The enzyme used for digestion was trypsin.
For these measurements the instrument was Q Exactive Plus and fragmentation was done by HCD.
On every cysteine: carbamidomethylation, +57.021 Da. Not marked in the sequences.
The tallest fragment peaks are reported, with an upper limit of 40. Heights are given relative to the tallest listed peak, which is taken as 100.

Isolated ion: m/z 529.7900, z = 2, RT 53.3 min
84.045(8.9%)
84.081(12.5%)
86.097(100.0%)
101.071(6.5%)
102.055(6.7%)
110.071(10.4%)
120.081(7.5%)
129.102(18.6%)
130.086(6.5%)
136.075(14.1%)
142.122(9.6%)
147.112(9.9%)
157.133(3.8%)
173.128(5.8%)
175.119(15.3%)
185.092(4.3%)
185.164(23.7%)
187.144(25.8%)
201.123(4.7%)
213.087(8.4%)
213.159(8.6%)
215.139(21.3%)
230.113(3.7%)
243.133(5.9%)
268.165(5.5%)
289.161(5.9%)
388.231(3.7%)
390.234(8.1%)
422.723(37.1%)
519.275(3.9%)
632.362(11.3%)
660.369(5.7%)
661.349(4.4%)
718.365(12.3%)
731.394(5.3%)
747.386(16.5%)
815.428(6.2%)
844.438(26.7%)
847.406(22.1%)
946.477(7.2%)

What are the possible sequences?
1. ITPDLESGVK, probability 0.99

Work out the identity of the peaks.
Imm-E-H2O (84.045); Imm-K-NH3 (84.081); Imm-L/I (86.097); Imm-E (102.055); y(1)-H2O (129.102); y(1)-NH3 (130.086); y(1) (147.112); internal-PD-CO (185.092); a(2) (187.144); internal-PD (213.087); b(2) (215.139); internal-LE (243.133); y(4) (390.234); y(8)^2 (422.723); y(5) (519.275); y(6) (632.362); y(7) (747.386); y(8) (844.438)

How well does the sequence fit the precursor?
The deviation from the calculated m/z of 529.7900 is -0.1 ppm.

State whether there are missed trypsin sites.
Missed cleavages: none.